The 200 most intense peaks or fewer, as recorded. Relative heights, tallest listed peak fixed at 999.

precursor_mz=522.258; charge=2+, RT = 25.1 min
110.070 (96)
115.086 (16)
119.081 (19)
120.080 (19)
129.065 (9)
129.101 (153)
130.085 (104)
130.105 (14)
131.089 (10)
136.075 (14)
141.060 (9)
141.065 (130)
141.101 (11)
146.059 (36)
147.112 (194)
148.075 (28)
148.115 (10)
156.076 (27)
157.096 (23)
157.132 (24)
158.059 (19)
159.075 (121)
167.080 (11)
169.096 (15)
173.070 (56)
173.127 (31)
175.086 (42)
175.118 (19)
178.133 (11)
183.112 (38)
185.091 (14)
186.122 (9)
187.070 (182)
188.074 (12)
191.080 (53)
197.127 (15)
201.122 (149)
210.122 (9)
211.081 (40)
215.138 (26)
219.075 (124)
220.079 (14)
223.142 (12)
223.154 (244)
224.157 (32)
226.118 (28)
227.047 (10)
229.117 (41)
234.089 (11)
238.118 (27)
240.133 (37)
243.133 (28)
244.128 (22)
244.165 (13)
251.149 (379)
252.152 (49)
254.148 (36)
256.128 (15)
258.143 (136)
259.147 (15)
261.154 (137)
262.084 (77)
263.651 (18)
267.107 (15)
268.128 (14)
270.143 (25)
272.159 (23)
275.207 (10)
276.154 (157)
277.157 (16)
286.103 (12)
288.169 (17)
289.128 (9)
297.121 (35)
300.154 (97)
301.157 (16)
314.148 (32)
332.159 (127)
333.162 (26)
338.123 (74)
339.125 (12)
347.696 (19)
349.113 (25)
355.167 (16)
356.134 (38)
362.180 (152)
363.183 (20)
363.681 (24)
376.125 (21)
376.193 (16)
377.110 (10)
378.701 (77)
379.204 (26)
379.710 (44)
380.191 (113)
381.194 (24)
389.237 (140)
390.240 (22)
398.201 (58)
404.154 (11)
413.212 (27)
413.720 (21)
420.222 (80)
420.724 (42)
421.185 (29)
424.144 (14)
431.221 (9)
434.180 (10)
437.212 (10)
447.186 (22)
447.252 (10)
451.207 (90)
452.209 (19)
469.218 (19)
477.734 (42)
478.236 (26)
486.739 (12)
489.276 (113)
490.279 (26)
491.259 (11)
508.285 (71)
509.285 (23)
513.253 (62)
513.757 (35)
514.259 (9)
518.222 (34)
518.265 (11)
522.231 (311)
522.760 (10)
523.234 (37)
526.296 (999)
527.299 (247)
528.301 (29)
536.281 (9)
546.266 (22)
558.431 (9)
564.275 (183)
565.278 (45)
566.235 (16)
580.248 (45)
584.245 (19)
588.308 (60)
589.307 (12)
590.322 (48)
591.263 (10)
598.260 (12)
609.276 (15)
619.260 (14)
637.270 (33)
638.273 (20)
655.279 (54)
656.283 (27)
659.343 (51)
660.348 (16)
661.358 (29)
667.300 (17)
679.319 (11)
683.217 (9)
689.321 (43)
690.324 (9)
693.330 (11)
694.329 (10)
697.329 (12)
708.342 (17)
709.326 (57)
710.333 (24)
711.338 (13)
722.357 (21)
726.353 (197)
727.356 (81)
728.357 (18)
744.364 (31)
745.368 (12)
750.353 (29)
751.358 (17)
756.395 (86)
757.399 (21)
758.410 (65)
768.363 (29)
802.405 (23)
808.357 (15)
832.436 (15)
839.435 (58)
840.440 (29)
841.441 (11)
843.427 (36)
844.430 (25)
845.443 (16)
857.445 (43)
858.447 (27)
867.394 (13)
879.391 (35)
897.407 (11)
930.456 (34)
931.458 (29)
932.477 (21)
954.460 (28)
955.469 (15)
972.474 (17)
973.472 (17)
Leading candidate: ADLW(+31.99)HIEK
Confidence in the match: 0.90
Monoisotopic mass: 1042.5084 Da
Cleavages seen: 7 of 7
Protein match: TonB-dependent receptor (Fjoh_1260, A5FKG9)
Protein positions: 454-461
Taxon: Flavobacterium johnsoniae
Observed mass: 1042.501 Da
Annotation: 110.070 = immonium H; 129.101 = y_1-H2O; 130.085 = y_1-NH3; 130.105 = y_1-H2O iso1; 131.089 = y_1-NH3 iso1; 147.112 = y_1; 148.115 = y_1 iso1; 159.075 = a_2; 187.070 = b_2; 188.074 = b_2 iso1; 201.122 = int(DL-CO); 215.138 = int(IE-CO); 223.154 = int(HI-CO); 224.157 = int(HI-CO) iso1; 229.117 = int(DL); 243.133 = int(IE); 251.149 = int(HI); 252.152 = int(HI) iso1; 258.143 = y_2-H2O; 259.147 = y_2-H2O iso1; 263.651 = y_4^2+; 272.159 = a_3; 276.154 = y_2; 277.157 = y_2 iso1; 300.154 = b_3; 301.157 = b_3 iso1; 332.159 = int(LW(+31.99)); 333.162 = int(LW(+31.99)) iso1; 356.134 = int(W(+31.99)H); 362.180 = int(HIE-H2O); 363.183 = int(HIE-H2O) iso1; 363.681 = y_5-H2O^2+; 380.191 = int(HIE); 381.194 = int(HIE) iso1; 389.237 = y_3; 390.240 = y_3 iso1; 420.222 = y_6-H2O^2+; 420.724 = y_6-H2O^2+ iso1; 447.186 = int(DLW(+31.99)); 469.218 = int(LW(+31.99)H); 477.734 = y_7-H2O^2+; 478.236 = y_7-H2O^2+ iso1; 486.739 = y_7^2+; 508.285 = y_4-H2O; 509.285 = y_4-H2O iso1; 513.253 = parent-H2O^2+; 513.757 = parent-H2O^2+ iso1; 514.259 = parent-H2O^2+ iso2; 518.222 = b_4; 526.296 = y_4; 527.299 = y_4 iso1; 528.301 = y_4 iso2; 584.245 = int(DLW(+31.99)H); 598.260 = int(W(+31.99)HIE); 637.270 = b_5-H2O; 638.273 = b_5-H2O iso1; 655.279 = b_5; 656.283 = b_5 iso1; 726.353 = y_5-H2O; 727.356 = y_5-H2O iso1; 728.357 = y_5-H2O iso2; 744.364 = y_5; 745.368 = y_5 iso1; 750.353 = b_6-H2O; 751.358 = b_6-H2O iso1; 768.363 = b_6; 839.435 = y_6-H2O; 840.440 = y_6-H2O iso1; 841.441 = y_6-H2O iso2; 857.445 = y_6; 858.447 = y_6 iso1; 879.391 = b_7-H2O; 897.407 = b_7; 954.460 = y_7-H2O; 955.469 = y_7-H2O iso1; 972.474 = y_7; 973.472 = y_7 iso1

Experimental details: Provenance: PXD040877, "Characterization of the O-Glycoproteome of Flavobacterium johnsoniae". Taxon: Flavobacterium johnsoniae UW101. Recorded for this sample: strain: UW101; material: soluble fraction; extract: SDS-PAGE gel bands, trypsin digest. enzyme=trypsin. Instrument: Orbitrap Fusion Lumos.